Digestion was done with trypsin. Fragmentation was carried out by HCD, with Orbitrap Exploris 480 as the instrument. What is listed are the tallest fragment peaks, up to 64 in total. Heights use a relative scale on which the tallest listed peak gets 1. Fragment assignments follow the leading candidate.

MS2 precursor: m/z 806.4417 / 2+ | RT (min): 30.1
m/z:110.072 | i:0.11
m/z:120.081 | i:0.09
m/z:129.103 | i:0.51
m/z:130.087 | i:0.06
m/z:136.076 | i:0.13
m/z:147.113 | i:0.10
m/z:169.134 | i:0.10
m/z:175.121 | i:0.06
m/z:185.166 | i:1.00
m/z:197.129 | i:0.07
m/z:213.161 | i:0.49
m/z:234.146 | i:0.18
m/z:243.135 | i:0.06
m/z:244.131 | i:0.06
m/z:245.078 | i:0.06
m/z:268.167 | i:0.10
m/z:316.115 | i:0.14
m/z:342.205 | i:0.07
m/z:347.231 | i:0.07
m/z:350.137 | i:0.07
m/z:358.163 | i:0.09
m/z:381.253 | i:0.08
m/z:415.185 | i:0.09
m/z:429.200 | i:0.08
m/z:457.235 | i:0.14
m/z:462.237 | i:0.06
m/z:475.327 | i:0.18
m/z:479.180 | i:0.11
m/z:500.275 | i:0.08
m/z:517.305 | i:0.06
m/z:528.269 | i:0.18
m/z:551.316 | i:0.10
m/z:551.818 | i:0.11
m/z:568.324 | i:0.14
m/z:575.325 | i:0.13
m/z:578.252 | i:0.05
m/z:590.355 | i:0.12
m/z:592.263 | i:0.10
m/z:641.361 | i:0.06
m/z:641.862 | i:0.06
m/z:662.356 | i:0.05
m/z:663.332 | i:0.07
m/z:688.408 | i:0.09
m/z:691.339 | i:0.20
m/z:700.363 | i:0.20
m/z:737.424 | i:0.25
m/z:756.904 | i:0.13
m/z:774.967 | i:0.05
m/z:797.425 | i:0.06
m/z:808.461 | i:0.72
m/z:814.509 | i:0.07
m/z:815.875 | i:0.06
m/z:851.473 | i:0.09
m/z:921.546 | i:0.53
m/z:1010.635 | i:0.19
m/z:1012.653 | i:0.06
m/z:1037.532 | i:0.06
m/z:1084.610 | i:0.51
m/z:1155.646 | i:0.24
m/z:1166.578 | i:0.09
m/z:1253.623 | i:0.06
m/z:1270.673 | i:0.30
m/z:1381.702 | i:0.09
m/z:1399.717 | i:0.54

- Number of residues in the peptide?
  Residues: 14.

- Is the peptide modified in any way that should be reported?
  Modifications to report: none.

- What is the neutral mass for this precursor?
  (m/z − 1.00728) × 2 = 1610.869 Da.

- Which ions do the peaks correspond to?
  120.081 -> immonium F | 129.103 -> y1-H2O | 130.087 -> y1-NH3 | 136.076 -> immonium Y | 147.113 -> y1 | 185.166 -> a2 | 213.161 -> b2 | 234.146 -> y2 | 243.135 -> internal IE | 244.131 -> internal DK | 245.078 -> internal ED | 316.115 -> internal EDA | 342.205 -> b3 | 347.231 -> y3 | 350.137 -> internal DAY | 358.163 -> internal IED | 429.200 -> internal IEDA | 457.235 -> b4 | 462.237 -> internal AFDK | 475.327 -> y4 | 479.180 -> internal EDAY | 500.275 -> a5 | 528.269 -> b5 | 590.355 -> y5 | 691.339 -> b6 | 700.363 -> y12++ | 737.424 -> y6 | 756.904 -> y13++ | 808.461 -> y7 | 921.546 -> y8 | 1084.610 -> y9 | 1155.646 -> y10 | 1270.673 -> y11 | 1381.702 -> y12-H2O | 1399.717 -> y12

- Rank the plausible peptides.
  VIEDAYIAFDKISK
ID confidence: 0.99